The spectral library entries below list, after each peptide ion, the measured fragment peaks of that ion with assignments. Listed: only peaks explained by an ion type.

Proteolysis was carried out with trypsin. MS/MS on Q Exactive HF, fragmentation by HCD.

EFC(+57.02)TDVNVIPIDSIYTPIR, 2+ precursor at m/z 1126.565
* 120.0808 -> 5 [imm F]
* 133.0430 -> 13 [imm C(cam)]
* 136.0757 -> 4 [imm Y]
* 175.1190 -> 8 [y1]
* 214.1189 -> 4 [VN internal]
* 249.1241 -> 4 [a2]
* 259.1086 -> 3 [b2-H2O]
* 262.0867 -> 3 [C(+57.02)T internal]
* 265.1186 -> 2 [YT internal]
* 277.1187 -> 2 [b2]
* 308.1061 -> 2 [FC(+57.02) internal]
* 359.1024 -> 3 [C(+57.02)TD-H2O internal]
* 368.2300 -> 2 [y3-NH3]
* 377.1130 -> 10 [C(+57.02)TD internal]
* 385.2565 -> 9 [y3]
* 419.1388 -> 12 [b3-H2O]
* 428.2137 -> 2 [DVNV internal]
* 437.1488 -> 5 [b3]
* 476.1809 -> 3 [C(+57.02)TDV internal]
* 486.3046 -> 5 [y4]
* 520.1863 -> 2 [b4-H2O]
* 524.1813 -> 4 [FC(+57.02)TD internal]
* 635.2121 -> 7 [b5-H2O]
* 649.3681 -> 5 [y5]
* 653.2222 -> 5 [b5]
* 734.2774 -> 4 [b6-H2O]
* 752.2900 -> 4 [b6]
* 849.3114 -> 2 [b7-NH3]
* 849.4866 -> 19 [y7]
* 866.3323 -> 4 [b7]
* 947.3909 -> 6 [b8-H2O]
* 964.5134 -> 5 [y8]
* 1156.6305 -> 3 [y10-H2O]
* 1174.6484 -> 100 [y10]
* 1287.7302 -> 34 [y11]
* 1386.8004 -> 10 [y12]
* 1500.8442 -> 21 [y13]
* 1599.9143 -> 6 [y14]
* 1714.9435 -> 4 [y15]
* 1815.9972 -> 2 [y16]
How sure: confident

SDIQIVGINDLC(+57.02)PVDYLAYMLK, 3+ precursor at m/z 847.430
* 129.1021 -> 10 [y1-H2O]
* 130.0866 -> 10 [y1-NH3]
* 133.0431 -> 100 [imm C(cam)]
* 136.0764 -> 16 [imm Y]
* 147.1131 -> 24 [y1]
* 203.0665 -> 12 [b2]
* 260.1973 -> 21 [y2]
* 285.1564 -> 10 [GIN internal]
* 312.1562 -> 27 [PVD internal]
* 316.1500 -> 26 [b3]
* 343.1603 -> 28 [IND internal]
* 391.2379 -> 18 [y3]
* 400.1845 -> 15 [GIND internal]
* 426.2007 -> 8 [b4-H2O]
* 444.2086 -> 52 [b4]
* 463.2168 -> 7 [DYLA internal]
* 475.2224 -> 9 [PVDY internal]
* 554.3053 -> 19 [y4]
* 557.2917 -> 38 [b5]
* 625.3409 -> 23 [y5]
* 656.3701 -> 13 [b6]
* 659.3406 -> 13 [PVDYLA internal]
* 713.3849 -> 13 [b7]
* 826.4736 -> 11 [b8]
* 901.4982 -> 16 [y7]
* 1016.5178 -> 13 [y8]
* 1115.5757 -> 10 [y9]
* 1212.6357 -> 52 [y10]
* 1372.6608 -> 14 [y11]
How sure: confident